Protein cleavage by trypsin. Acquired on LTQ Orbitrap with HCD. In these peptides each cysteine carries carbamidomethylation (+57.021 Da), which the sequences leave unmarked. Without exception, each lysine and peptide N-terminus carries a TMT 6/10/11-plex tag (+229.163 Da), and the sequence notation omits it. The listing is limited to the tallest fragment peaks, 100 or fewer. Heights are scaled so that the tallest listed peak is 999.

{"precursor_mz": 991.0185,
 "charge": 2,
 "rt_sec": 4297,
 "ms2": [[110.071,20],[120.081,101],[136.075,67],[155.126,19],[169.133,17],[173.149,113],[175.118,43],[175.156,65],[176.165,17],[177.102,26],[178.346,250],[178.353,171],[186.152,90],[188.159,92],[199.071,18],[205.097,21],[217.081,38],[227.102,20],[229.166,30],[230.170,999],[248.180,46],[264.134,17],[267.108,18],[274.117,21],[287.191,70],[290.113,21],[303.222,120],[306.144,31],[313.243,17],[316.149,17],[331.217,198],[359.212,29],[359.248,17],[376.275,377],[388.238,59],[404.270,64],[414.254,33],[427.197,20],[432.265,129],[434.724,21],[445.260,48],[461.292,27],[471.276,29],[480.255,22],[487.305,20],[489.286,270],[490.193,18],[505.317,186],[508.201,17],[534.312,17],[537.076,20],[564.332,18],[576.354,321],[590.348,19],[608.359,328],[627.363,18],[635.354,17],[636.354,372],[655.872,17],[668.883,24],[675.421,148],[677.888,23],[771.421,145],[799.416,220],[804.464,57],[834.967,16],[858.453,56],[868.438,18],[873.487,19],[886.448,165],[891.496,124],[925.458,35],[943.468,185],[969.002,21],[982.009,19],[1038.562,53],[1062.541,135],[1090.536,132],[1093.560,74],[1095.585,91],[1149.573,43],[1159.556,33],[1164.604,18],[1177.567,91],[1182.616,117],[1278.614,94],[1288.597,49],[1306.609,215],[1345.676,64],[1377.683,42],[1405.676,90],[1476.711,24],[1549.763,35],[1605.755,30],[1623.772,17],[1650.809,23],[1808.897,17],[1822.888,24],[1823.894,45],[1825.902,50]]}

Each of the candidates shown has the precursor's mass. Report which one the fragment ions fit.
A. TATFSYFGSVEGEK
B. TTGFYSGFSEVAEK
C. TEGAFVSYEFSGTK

Which one? B, TTGFYSGFSEVAEK. Count the b and y ions that match: 6 for A, 25 for B and 4 for C.

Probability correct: 99%
Explained peaks: {"immonium F": 120.08, "immonium Y": 136.08, "internal GF-CO": 177.10, "internal SE-H2O": 199.07, "internal GF": 205.10, "internal SE": 217.08, "whole tag": 230.17, "a(1)+": 303.22, "internal TGF": 306.14, "internal SEV": 316.15, "b(1)+": 331.22, "y(1)-NH3+": 359.25, "y(1)+": 376.28, "a(2)+": 404.27, "b(2)-H2O+": 414.25, "b(2)+": 432.27, "a(3)+": 461.29, "b(3)-H2O+": 471.28, "y(2)-H2O+": 487.31, "b(3)+": 489.29, "y(2)+": 505.32, "y(3)+": 576.35, "a(4)+": 608.36, "b(4)+": 636.35, "y(4)+": 675.42, "a(5)+": 771.42, "b(5)+": 799.42, "y(5)+": 804.46, "a(6)+": 858.45, "b(6)-H2O+": 868.44, "y(6)-H2O+": 873.49, "b(6)+": 886.45, "y(6)+": 891.50, "b(7)-H2O+": 925.46, "b(7)+": 943.47, "p-H2O++": 982.01, "y(7)+": 1038.56, "a(8)+": 1062.54, "b(8)+": 1090.54, "y(8)+": 1095.59, "a(9)+": 1149.57, "b(9)-H2O+": 1159.56, "y(9)-H2O+": 1164.60, "b(9)+": 1177.57, "y(9)+": 1182.62, "a(10)+": 1278.61, "b(10)-H2O+": 1288.60, "b(10)+": 1306.61, "y(10)+": 1345.68, "a(11)+": 1377.68, "b(11)+": 1405.68, "b(12)+": 1476.71, "y(12)+": 1549.76, "b(13)+": 1605.76, "y(13)+": 1650.81}